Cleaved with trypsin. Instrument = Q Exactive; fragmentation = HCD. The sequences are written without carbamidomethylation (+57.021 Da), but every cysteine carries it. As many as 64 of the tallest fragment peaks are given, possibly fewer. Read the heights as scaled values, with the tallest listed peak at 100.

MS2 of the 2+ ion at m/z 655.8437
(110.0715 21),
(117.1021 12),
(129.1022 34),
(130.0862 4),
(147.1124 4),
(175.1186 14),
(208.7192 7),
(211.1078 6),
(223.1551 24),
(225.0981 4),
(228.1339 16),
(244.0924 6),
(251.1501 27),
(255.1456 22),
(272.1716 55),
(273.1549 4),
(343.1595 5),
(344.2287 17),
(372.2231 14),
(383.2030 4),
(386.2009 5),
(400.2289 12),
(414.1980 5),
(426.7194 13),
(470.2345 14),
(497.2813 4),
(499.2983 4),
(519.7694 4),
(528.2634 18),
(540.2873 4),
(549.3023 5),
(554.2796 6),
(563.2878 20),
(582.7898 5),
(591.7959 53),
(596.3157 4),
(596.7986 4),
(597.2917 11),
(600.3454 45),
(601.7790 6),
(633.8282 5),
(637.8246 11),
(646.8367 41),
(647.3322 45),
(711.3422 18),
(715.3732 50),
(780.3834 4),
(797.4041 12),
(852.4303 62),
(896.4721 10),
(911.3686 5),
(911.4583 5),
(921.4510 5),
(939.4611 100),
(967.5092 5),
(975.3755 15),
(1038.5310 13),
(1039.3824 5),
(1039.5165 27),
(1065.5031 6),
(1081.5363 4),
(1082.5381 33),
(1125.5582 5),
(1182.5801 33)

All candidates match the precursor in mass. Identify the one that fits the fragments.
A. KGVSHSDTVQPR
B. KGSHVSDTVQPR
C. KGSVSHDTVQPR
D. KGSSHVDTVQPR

C, namely KGSVSHDTVQPR.

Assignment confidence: very high, 99%
Matched peaks: 110.0715: imm H | 175.1186: y1 | 225.0981: SH internal | 228.1339: VQ internal | 255.1456: b3-H2O | 272.1716: y2 | 273.1549: b3 | 344.2287: a4 | 372.2231: b4 | 383.2030: y3-NH3 | 400.2289: y3 | 426.7194: y7^2+ | 470.2345: y8^2+ | 499.2983: y4 | 519.7694: y9^2+ | 554.2796: y10-H2O^2+ | 563.2878: y10^2+ | 582.7898: y11-H2O^2+ | 591.7959: y11^2+ | 596.3157: b6 | 600.3454: y5 | 646.8367: precursor-H2O^2+ | 647.3322: precursor-NH3^2+ | 711.3422: b7 | 715.3732: y6 | 852.4303: y7 | 911.4583: b9 | 921.4510: y8-H2O | 939.4611: y8 | 1038.5310: y9 | 1039.5165: b10 | 1125.5582: y10 | 1182.5801: y11